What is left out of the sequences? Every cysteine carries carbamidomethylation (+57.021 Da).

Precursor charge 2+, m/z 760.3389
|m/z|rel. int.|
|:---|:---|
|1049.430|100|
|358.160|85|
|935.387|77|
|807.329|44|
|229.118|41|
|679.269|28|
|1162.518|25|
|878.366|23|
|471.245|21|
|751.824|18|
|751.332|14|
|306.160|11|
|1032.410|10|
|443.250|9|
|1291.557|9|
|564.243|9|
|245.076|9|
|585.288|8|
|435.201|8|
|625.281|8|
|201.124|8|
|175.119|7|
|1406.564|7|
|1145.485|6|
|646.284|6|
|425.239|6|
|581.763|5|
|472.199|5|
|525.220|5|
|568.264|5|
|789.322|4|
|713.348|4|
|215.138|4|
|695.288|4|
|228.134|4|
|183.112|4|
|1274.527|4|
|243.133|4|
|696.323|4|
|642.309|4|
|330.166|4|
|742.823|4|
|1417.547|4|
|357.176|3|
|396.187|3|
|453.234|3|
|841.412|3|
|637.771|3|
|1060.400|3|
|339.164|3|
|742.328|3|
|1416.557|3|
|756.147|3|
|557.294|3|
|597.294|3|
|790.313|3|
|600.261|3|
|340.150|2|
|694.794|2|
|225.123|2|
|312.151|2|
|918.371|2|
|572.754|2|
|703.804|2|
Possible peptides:
1. LDELNGAQDEEMR (confidence 0.99)
PTMs: none
Molecular formula: C60H98N18O26S
Calculated monoisotopic mass: 1518.6620 Da
Precursor mass error: +0.8 ppm
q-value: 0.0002
Order taken from the database: L1-D2
Peak identities: 175.119 y1, 201.124 a2, 215.138 int EL-CO, 225.123 int EL-H2O, 228.134 int LN, 229.118 b2, 243.133 int EL, 245.076 int DE, 306.160 y2, 330.166 a3, 339.164 int ELN-H2O, 340.150 b3-H2O, 357.176 int ELN, 358.160 b3, 435.201 y3, 443.250 a4, 453.234 b4-H2O, 471.245 b4, 525.220 y9²⁺, 557.294 a5, 564.243 y4, 568.264 b5-NH3, 572.754 y10-H2O²⁺, 581.763 y10²⁺, 585.288 b5, 625.281 b6-NH3, 637.771 y11-NH3²⁺, 642.309 b6, 646.284 y11²⁺, 679.269 y5, 694.794 y12-H2O²⁺, 695.288 y12-NH3²⁺, 696.323 b7-NH3, 713.348 b7, 751.332 parent-H2O²⁺, 751.824 parent-NH3²⁺, 789.322 y6-H2O, 807.329 y6, 841.412 b8, 878.366 y7, 935.387 y8, 1032.410 y9-NH3, 1049.430 y9, 1145.485 y10-NH3, 1162.518 y10, 1274.527 y11-NH3, 1291.557 y11

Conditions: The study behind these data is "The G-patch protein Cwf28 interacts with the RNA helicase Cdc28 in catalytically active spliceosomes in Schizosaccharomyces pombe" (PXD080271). The specimen is from Schizosaccharomyces pombe. The study asks which proteins associate with the essential fission yeast G-patch protein Cwf28, to place it within the spliceosome. Native Cwf28-containing complexes were isolated by tandem affinity purification from a TAP-tagged strain and identified by LC-MS/MS. Two biological replicates were each measured in technical duplicate, with no control pulldown. Recorded for this sample: strain: h- cwf28-TAP::KanMX4; genotype: Cwf28 C-terminally TAP-tagged; material: tandem affinity purification eluate from cells; treatment: bait: Cwf28-TAP; medium: YE + 5S, 32 °C; extract: tandem affinity purification, tryptic digest. Enzymatic digestion was performed using trypsin. Recorded with HCD fragmentation (instrument: LTQ Orbitrap Elite).